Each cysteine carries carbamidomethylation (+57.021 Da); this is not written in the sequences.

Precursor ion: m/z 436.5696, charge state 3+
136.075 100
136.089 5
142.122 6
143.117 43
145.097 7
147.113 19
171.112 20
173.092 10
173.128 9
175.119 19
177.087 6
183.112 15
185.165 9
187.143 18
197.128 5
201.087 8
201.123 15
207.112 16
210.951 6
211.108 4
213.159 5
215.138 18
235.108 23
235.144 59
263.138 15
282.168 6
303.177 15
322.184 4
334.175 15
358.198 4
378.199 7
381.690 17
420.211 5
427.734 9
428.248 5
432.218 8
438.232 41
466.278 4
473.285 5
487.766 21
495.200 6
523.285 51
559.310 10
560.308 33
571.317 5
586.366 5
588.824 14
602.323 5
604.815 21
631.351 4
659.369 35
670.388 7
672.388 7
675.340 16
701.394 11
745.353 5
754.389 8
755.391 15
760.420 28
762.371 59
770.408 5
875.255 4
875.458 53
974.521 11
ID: VYAVLSDKEQR
Match confidence: 0.99
Other candidates: none close
Mods: none | Monoisotopic mass: 1306.6881 Da | Mass error: -0.9 ppm | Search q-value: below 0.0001
Annotation: 136.075 (immonium Y), 143.117 (AV-CO internal), 171.112 (AV internal), 173.128 (LS-CO internal), 175.119 (y1), 183.112 (LS-H2O internal), 185.165 (VL-CO internal), 201.123 (LS internal), 207.112 (YA-CO internal), 213.159 (VL internal), 235.108 (YA internal), 235.144 (a2), 263.138 (b2), 303.177 (y2), 334.175 (b3), 381.690 (y6 2+), 432.218 (y3), 438.232 (y7 2+), 487.766 (y8 2+), 523.285 (y9 2+), 560.308 (y4), 604.815 (y10 2+), 675.340 (y5), 745.353 (y6-NH3), 762.371 (y6), 875.458 (y7), 974.521 (y8)

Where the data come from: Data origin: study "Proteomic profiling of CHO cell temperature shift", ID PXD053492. The sample comes from Cricetulus griseus. Protease used: trypsin. The instrument was Orbitrap Eclipse, and the fragmentation method was HCD.